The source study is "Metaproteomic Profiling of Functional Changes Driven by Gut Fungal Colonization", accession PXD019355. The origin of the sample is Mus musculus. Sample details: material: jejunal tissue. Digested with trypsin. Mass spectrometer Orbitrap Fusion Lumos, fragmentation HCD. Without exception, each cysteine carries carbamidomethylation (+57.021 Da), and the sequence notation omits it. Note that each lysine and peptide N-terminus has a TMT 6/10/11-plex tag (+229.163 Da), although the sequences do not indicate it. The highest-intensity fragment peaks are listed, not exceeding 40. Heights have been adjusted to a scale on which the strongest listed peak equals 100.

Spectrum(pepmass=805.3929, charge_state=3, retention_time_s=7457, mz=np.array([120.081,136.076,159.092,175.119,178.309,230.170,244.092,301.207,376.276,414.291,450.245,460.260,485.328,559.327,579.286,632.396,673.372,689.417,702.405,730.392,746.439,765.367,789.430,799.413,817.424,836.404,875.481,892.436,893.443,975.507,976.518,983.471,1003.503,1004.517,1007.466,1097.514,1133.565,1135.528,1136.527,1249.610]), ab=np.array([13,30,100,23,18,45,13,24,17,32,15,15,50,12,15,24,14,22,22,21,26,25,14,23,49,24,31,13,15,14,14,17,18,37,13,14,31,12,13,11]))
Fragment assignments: 175.119: y1 +R | 892.436: y7 | 1007.466: y8 +D | 1135.528: y9 +Q | 460.260: b2 +ET | 559.327: b3 +V | 673.372: b4 +N | 730.392: b5 +G | 817.424: b6 +S | 1003.503: b7 +W | 799.413: b6-H2O | 789.430: a6 | 975.507: a7 | 136.076: imm Y | 159.092: imm W | 230.170: whole tag | 976.518: a7+i | 1136.527: y9+i
ID: ETVNGSWYIQDLCEMLAR (99%)
Theoretical neutral mass: 2413.1609 Da
Explained intensity: 47%
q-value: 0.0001
Species: Mus musculus
Neutral mass: 2413.157 Da
Residues the ladder does not order: E1-T2, Y8-I9, L12-A17